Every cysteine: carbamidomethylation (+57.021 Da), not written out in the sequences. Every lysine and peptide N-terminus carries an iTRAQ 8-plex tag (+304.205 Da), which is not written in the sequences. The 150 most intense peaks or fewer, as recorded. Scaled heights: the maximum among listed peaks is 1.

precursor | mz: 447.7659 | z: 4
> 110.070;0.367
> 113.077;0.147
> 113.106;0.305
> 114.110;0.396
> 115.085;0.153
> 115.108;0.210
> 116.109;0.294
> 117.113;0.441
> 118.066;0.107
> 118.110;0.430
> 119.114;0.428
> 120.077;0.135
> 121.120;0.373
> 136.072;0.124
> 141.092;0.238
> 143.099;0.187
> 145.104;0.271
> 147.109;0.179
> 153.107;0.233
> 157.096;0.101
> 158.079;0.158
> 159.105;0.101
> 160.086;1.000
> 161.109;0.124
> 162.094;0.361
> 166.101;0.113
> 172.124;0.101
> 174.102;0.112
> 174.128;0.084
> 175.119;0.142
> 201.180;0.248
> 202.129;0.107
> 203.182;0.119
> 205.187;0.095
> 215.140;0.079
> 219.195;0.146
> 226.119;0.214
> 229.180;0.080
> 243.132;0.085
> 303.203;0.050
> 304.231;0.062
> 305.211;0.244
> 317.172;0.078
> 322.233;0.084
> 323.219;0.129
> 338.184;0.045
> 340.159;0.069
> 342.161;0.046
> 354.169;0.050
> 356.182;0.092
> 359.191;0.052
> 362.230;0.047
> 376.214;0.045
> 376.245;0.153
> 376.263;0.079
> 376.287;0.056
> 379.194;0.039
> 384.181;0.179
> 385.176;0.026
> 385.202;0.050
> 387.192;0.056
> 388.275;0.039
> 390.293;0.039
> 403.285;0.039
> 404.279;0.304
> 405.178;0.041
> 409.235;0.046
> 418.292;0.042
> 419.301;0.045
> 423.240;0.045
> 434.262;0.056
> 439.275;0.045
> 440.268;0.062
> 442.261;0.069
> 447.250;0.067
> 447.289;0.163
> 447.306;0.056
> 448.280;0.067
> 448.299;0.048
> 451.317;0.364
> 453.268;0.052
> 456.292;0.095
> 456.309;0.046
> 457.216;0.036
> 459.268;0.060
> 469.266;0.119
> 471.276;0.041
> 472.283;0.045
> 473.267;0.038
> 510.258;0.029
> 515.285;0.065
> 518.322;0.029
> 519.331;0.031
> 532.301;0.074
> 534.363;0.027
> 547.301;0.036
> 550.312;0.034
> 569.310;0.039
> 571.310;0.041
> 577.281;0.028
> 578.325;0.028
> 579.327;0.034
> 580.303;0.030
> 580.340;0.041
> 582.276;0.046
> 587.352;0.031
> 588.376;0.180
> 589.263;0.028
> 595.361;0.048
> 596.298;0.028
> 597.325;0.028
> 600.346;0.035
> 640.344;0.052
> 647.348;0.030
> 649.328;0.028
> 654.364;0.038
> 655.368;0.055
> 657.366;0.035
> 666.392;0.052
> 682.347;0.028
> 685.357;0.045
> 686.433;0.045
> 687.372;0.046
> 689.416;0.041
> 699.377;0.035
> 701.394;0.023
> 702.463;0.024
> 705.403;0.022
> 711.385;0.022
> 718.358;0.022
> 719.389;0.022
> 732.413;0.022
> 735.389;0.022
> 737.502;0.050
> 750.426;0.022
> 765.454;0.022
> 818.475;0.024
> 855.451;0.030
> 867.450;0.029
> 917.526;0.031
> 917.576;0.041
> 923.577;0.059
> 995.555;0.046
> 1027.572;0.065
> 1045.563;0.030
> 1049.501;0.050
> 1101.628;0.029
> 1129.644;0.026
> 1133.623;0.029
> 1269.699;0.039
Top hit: VPQIEVETHK (confidence 99%)
Molecular formula: C66[13C]14H134N20[15N]2O23
Backbone bonds with an ion: 7 of 9
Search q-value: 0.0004
Protein match: Cytoplasmic dynein 1 heavy chain 1 (Dync1h1, Q9JHU4)
Protein positions: 2550-2559
Protein's organism: Mus musculus
Neutral mass: 1787.034 Da
Peak annotations:
110.070 → imm H
113.106 → reporter ion
114.110 → reporter ion
115.108 → reporter ion
116.109 → reporter ion
117.113 → reporter ion
118.110 → reporter ion
119.114 → reporter ion
121.120 → reporter ion
305.211 → tag ion
376.287 → a1+
404.279 → b1+
451.317 → y1+
459.268 → y5++
515.285 → y6-NH3++
580.340 → y7++
588.376 → y2+
689.416 → y3+
818.475 → y4+
917.526 → y5+
1269.699 → y8-H2O+

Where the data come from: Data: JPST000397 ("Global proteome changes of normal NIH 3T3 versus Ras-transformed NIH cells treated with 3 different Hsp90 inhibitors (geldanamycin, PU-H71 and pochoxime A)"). The material is from Mus musculus. Peptides were generated by digestion with trypsin. Acquired on TripleTOF 5600.